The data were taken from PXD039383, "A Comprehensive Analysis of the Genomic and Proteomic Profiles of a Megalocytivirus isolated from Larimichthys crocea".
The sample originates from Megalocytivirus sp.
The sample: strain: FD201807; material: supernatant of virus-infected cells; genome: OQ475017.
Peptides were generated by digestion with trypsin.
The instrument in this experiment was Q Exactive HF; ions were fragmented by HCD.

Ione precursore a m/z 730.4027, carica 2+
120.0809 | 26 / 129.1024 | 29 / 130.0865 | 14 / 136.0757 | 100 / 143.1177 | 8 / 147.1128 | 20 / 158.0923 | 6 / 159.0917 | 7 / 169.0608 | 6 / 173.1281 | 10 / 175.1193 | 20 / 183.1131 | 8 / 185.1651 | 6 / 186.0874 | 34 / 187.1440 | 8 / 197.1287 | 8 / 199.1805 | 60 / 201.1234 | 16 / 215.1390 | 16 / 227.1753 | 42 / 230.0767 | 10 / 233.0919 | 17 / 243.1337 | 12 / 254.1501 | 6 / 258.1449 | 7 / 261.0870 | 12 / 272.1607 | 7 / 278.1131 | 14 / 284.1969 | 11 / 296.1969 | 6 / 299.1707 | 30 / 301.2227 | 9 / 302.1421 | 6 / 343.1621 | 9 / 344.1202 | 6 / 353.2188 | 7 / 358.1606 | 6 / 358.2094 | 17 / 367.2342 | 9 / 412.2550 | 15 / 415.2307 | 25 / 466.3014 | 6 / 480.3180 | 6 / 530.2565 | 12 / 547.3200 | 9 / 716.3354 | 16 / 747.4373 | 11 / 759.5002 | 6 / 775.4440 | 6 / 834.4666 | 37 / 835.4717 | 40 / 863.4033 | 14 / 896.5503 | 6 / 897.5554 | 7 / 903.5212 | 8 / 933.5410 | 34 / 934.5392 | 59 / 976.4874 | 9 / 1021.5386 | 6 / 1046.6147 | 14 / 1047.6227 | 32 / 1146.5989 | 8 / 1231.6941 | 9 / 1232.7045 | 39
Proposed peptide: VTIGLLFWD(cam)GPGK
Chance of being right: 30%
Other contenders: n/a
Fragment ions: imm(F) = 120.0809; y1-H2O = 129.1024; y1-NH3 = 130.0865; y1 = 147.1128; imm(W) = 159.0917; a2 = 173.1281; b2-H2O = 183.1131; b2 = 201.1234; b3-H2O = 296.1969; b4-H2O = 353.2188; y4 = 358.2094; b5-H2O = 466.3014; y5 = 530.2565; y6 = 716.3354; y7 = 863.4033; y8 = 976.4874; y10 = 1146.5989